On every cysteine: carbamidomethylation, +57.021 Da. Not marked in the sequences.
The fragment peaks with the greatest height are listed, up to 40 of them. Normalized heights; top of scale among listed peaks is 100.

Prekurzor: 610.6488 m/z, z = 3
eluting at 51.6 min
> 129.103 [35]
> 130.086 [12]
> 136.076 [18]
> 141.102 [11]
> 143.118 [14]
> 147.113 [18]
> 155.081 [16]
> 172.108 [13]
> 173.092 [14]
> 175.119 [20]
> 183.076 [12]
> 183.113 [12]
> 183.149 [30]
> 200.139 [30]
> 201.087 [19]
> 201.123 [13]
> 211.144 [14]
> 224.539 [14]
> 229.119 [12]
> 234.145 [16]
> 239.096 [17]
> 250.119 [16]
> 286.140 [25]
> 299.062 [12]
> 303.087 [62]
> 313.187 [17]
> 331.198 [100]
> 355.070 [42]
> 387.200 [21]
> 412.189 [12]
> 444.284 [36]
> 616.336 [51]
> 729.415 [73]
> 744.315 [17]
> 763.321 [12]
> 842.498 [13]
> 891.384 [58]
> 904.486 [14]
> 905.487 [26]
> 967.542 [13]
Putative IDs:
1. GAGEGKEDFPILGDLPSK (high, 99%)
Share of listed intensity explained: 55% | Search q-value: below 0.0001 | Observed mass: 1828.925 Da | Residues whose order the peaks leave open: G1-D8, G13-D14
Assignments: {"129.10": "y_1-18", "130.09": "y_1-17", "147.11": "y_1", "183.15": "int(PI-28)", "201.12": "int(DL-28)", "211.14": "int(PI)", "229.12": "int(DL)", "234.15": "y_2", "286.14": "int(LGD)", "313.19": "y_3-18", "331.20": "y_3", "444.28": "y_4", "616.34": "y_6", "729.42": "y_7", "744.32": "b_8", "842.50": "y_8", "891.38": "b_9"}

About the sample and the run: The analysed material came from Streptomyces peucetius subsp. caesius. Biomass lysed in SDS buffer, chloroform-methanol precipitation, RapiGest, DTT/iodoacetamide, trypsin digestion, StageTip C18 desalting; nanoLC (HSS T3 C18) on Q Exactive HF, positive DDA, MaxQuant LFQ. Cleaved with trypsin. Precursors were fragmented using HCD; instrument: Q Exactive HF.